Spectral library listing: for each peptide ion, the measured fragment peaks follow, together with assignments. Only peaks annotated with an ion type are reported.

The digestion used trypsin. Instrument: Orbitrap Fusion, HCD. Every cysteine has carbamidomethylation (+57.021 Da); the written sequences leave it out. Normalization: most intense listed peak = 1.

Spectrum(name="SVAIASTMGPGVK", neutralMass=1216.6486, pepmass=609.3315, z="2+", peaks=[(129.102, 0.14, "y1-18"), (147.113, 0.18, "y1"), (159.113, 0.84, "a2"), (187.108, 0.70, "b2"), (212.103, 0.11, "internal GPG"), (258.145, 1.00, "b3"), (343.234, 0.10, "a4"), (371.229, 0.14, "b4"), (400.256, 0.13, "y4"), (457.277, 0.25, "y5"), (588.317, 0.14, "y6"), (600.814, 0.13, "precursor-17^2"), (689.364, 0.19, "y7"), (776.396, 0.68, "y8"), (847.432, 1.00, "y9"), (960.515, 0.39, "y10"), (1031.552, 0.58, "y11")])
Confidence in the match: 99%